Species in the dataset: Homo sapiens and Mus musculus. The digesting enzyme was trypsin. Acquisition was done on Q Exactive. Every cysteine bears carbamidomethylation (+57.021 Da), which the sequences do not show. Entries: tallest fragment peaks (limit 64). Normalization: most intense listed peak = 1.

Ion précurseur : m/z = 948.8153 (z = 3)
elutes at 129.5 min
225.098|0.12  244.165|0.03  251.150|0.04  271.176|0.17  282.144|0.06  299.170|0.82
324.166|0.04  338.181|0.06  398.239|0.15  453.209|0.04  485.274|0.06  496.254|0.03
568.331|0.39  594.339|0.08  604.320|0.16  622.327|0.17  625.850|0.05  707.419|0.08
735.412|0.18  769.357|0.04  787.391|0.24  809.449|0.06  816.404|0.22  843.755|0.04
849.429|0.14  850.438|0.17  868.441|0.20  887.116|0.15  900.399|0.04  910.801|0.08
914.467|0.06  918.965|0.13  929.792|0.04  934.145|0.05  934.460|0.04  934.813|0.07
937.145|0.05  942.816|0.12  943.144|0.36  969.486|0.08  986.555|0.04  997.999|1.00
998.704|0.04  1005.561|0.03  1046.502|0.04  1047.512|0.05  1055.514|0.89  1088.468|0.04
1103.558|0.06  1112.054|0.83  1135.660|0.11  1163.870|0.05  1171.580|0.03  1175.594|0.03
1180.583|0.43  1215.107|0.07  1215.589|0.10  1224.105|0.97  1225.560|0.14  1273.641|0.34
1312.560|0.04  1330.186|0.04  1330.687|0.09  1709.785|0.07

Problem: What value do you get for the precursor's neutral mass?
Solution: It is 2843.424 Da, since (m/z − 1.00728) × 3 gives that value.

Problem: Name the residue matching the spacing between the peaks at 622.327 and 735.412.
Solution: The residue mass of leucine or isoleucine (L/I) is 113.084, which matches the gap of 113.085.

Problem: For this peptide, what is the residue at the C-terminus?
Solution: R, that is, arginine.

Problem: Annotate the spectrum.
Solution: {"y4": 496.254, "y7": 809.449, "y10": 1135.660, "y10²⁺": 568.331, "y11²⁺": 625.850, "y15²⁺": 868.441, "y16²⁺": 918.965, "y17²⁺": 969.486, "y18²⁺": 997.999, "y19²⁺": 1055.514, "y20²⁺": 1112.054, "y21²⁺": 1180.583, "y22²⁺": 1224.105, "y23²⁺": 1273.641, "y23³⁺": 849.429, "y24²⁺": 1330.186, "y24³⁺": 887.116, "y25³⁺": 910.801, "b3": 299.170, "b4": 398.239, "b5": 485.274, "b6": 622.327, "b7": 735.412, "b8": 850.438, "b16": 1709.785, "y19-H2O²⁺": 1046.502, "y21-H2O²⁺": 1171.580, "y22-H2O²⁺": 1215.107, "y22-NH3²⁺": 1215.589, "b3-NH3": 282.144, "b6-H2O": 604.320, "a3": 271.176, "a7": 707.419, "p-H2O³⁺": 942.816, "p-NH3³⁺": 943.144, "int. SH": 225.098, "int. HL": 251.150, "int. VSH": 324.166, "int. SHL": 338.181, "int. SHLD": 453.209, "y24²⁺ iso1": 1330.687}

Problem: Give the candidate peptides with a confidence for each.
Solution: NALVSHLDGTTPVCEDIGRSLLTYGR
Chance of being right: 0.99
Alternative assignments: none close